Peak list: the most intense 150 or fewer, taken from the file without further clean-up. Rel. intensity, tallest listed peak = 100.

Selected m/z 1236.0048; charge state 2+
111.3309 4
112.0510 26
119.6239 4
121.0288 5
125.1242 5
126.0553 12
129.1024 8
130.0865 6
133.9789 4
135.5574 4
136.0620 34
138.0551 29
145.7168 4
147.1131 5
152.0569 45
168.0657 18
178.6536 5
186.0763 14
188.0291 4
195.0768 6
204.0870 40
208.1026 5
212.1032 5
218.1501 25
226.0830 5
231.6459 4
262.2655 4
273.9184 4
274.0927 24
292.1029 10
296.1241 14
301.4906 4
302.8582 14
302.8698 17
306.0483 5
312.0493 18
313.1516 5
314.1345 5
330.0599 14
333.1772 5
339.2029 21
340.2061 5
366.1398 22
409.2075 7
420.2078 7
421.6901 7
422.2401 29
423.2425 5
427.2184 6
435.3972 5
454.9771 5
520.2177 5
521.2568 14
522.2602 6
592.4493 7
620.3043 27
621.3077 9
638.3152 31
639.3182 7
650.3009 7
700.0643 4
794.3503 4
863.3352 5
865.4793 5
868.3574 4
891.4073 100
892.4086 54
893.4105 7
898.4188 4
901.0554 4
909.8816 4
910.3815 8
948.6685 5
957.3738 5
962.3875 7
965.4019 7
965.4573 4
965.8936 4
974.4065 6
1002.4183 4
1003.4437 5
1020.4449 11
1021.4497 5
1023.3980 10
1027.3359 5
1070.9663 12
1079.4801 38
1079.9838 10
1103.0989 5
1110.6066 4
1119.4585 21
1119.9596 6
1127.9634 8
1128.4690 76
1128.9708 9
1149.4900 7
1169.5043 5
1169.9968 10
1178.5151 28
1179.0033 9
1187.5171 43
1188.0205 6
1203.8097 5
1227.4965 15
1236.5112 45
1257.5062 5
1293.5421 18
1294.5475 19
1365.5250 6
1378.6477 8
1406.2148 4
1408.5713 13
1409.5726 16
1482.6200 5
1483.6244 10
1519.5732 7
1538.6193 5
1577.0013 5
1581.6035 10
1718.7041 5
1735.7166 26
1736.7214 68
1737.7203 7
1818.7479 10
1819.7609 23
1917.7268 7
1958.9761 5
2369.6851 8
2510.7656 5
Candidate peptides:
1) ESPLQT[Phospho]PTEDGSEEPGSETSDAK, 0.99
Precursor error: +1.7 ppm
Intensity explained: 34%
Bond coverage: 16 of 22
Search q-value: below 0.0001
From protein: Microtubule-associated protein tau (MAPT, P10636)
Location: 45-67
Organism: Homo sapiens
Neutral mass: 2469.995 Da
Fragment assignments:
147.1131	y1
218.1501	y2
333.1772	y3
420.2078	y4
521.2568	y5
650.3009	y6
794.3503	y8
891.4073	y9
1020.4449	y10
1149.4900	y11
1293.5421	y13
1408.5713	y14
1735.7166	y17
868.3574	y17^2
1127.9634	y21^2
314.1345	b3
427.2184	b4
129.1024	y1-18
130.0865	y1-17
1818.7479	y18-98
909.8816	y18-98^2
1119.4585	y21-17^2
296.1241	b3-18
409.2075	b4-18
638.3152	b6-98
965.4573	b9-98
1482.6200	b14-98
1227.4965	precursor-17^2
339.2029	int(PLQ)
520.2177	int(PLQT[Phospho])
340.2061	int(PLQ) 13C
522.2602	y5 13C
639.3182	b6-98 13C
892.4086	y9 13C
893.4105	y9 13C2
910.3815	y18-98^2 13C
1021.4497	y10 13C
1119.9596	y21-17^2 13C
1294.5475	y13 13C
1409.5726	y14 13C

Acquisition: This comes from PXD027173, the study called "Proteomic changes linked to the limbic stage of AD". Source organism: Homo sapiens. The sample: material: brain tissue, entorhinal cortex; clinical group: Alzheimer's disease (Braak stage III-IV); extract: Fe(III)-IMAC phosphopeptide enrichment. enzyme=trypsin. The peptide ions were fragmented by HCD; the mass spectrometer was Q Exactive HF.